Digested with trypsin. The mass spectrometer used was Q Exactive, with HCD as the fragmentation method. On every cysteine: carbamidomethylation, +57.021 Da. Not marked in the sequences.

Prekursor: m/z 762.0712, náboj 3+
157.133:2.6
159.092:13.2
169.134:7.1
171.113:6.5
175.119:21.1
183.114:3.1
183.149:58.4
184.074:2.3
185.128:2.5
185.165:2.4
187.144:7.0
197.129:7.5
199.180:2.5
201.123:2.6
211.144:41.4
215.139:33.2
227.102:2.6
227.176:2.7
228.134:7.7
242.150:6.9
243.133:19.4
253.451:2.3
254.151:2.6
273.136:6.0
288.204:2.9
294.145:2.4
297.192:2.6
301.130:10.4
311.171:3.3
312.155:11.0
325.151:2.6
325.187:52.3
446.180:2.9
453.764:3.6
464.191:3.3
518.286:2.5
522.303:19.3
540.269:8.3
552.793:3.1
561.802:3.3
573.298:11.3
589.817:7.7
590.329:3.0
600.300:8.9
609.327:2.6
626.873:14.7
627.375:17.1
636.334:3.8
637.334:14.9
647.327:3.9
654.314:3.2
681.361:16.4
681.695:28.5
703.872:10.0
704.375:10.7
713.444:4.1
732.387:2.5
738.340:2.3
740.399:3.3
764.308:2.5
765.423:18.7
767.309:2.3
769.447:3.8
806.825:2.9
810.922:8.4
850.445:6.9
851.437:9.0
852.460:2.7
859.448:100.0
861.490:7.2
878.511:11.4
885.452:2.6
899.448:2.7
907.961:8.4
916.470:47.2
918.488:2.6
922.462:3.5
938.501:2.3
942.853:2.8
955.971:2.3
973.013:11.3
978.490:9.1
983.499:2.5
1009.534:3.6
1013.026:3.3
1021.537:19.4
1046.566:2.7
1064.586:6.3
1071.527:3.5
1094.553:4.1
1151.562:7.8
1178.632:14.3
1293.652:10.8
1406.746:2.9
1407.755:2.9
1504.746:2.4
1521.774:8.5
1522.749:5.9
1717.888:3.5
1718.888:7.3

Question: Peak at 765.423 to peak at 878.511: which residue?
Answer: Spacing 113.088 -> leucine or isoleucine (L/I), residue mass 113.084.

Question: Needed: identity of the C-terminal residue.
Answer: Arginine (R)

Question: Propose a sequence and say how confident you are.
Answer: LEPLNPVDLDNWIKDYALR, probability 0.99

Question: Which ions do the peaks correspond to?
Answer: 859.448 [y14²⁺], 183.149 [int(PL-CO)], 325.187 [int(PLN)], 916.470 [y15²⁺], 211.144 [int(PL)], 215.139 [a2], 681.695 [y17³⁺ isotope], 175.119 [y1], 1021.537 [y17²⁺], 243.133 [b2], 522.303 [y4], 765.423 [y6], 681.361 [y17³⁺], 637.334 [y5], 1178.632 [y9], 159.092 [imm. W], 878.511 [y7], 973.013 [y16²⁺], 312.155 [int(PVD)], 1293.652 [y10], 704.375 [y11²⁺ isotope], 301.130 [int(NW)], 703.872 [y11²⁺], 1521.774 [y12], 907.961 [y15-NH3²⁺], 810.922 [y13²⁺], 540.269 [int(PVDLD)], 228.134 [int(LN)], 589.817 [y9²⁺], 197.129 [int(PV)], 861.490 [y7-NH3], 169.134 [int(PV-CO)], 850.445 [y14-H2O²⁺], 1064.586 [y8], 273.136 [int(NW-CO)], 647.327 [y10²⁺], 636.334 [int(PLNPVD)], 1717.888 [y14], 1013.026 [y17-NH3²⁺], 311.171 [int(NPV)], 1407.755 [y11 isotope], 1406.746 [y11], 288.204 [y2], 1046.566 [y8-H2O], 227.102 [int(EP)], 157.133 [int(AL-CO)], 185.128 [int(AL)], 1504.746 [y12-NH3]